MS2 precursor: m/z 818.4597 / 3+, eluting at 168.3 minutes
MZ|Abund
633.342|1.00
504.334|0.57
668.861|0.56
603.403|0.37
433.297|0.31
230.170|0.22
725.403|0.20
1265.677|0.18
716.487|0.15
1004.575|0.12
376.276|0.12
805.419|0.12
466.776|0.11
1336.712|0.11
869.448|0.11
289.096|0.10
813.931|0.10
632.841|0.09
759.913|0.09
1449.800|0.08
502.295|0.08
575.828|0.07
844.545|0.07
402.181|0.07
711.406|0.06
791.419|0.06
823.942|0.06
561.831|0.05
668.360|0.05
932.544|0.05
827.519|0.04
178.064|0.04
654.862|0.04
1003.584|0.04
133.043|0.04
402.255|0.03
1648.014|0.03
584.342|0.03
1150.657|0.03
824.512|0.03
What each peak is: {"y1 +K[TMT6plex]": 376.276, "y2 +G": 433.297, "y3 +A": 504.334, "y4 +V": 603.403, "y5 +L": 716.487, "y6 +Q": 844.545, "y7 +C[Carbamidomethyl]": 1004.575, "b3^2+ +[TMT6plex]-SK[TMT6plex]E": 402.255, "b4 +E": 932.544, "b4^2+": 466.776, "b5 +A": 1003.584, "b5^2+": 502.295, "b6 +F": 1150.657, "b6^2+": 575.828, "b7 +D": 1265.677, "b7^2+": 633.342, "b8 +A": 1336.712, "b8^2+": 668.861, "b9 +I": 1449.800, "b9^2+": 725.403, "b10^2+ +C[Carbamidomethyl]": 805.419, "b11^2+ +Q": 869.448, "y6-NH3": 827.519, "int C[Carbamidomethyl]Q": 289.096, "int IC[Carbamidomethyl]Q": 402.181, "immonium C(cam)": 133.043, "tag ion": 230.170}
What it could be: {"[TMT6plex]-SK[TMT6plex]EEAFDAIC[Carbamidomethyl]QLVAGK[TMT6plex]": 0.99}
Bonds covered: 13 of 15 | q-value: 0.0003 | Measured neutral mass: 2452.357 Da

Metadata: The specimen is from Homo sapiens. The sample: material: lung tissue; clinical group: never-smoker lung adenocarcinoma without EGFR or ALK alteration; extract: tryptic peptides, high-pH reversed-phase fraction, global proteome; fraction: 20. The proteins underwent trypsin digestion. Precursors were fragmented using HCD; instrument: Q Exactive.